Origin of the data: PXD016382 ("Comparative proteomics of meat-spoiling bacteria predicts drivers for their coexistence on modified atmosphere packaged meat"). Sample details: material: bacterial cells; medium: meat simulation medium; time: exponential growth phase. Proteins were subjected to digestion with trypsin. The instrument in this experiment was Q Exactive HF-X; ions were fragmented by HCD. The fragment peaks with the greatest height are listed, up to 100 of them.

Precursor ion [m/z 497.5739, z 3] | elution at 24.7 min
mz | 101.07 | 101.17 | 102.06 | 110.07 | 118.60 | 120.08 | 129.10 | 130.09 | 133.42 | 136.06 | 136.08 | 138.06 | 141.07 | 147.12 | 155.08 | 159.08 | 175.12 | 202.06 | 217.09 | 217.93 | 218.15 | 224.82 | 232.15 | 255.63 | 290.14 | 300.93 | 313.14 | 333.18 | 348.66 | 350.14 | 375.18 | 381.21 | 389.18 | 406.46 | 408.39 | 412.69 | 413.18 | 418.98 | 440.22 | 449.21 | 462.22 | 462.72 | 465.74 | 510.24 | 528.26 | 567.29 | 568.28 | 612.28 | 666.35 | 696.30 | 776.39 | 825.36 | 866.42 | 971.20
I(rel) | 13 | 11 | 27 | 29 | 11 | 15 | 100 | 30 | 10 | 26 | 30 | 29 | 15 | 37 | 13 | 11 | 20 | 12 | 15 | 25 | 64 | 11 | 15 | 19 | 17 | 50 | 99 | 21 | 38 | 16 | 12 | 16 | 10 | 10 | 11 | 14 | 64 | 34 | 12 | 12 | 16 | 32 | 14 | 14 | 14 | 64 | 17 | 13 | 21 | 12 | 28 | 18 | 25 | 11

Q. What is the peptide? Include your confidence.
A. SRHEN(+0.98)AEVAYDAK 0.99

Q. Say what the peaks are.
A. 147.12 (y1), 218.15 (y2), 333.18 (y3), 567.29 (y5), 666.35 (y6), 381.21 (b3), 510.24 (b4), 255.63 (b4(2+)), 313.14 (b5(2+)), 348.66 (b6(2+)), 825.36 (b7), 413.18 (b7(2+)), 462.72 (b8(2+)), 129.10 (y1-H2O), 130.09 (y1-NH3), 350.14 (internal AYD), 102.06 (imm E), 110.07 (imm H), 136.08 (imm Y)

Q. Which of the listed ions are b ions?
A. b3, b4, b5, b6, b7 and b8.

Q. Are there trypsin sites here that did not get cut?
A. It contains 1, located after R2.

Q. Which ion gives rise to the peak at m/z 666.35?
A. The ion observed at m/z 666.35 is y6. It represents the last 6 residues (VAYDAK), charge 1+.

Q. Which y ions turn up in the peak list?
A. y1, y2, y3, y5 and y6.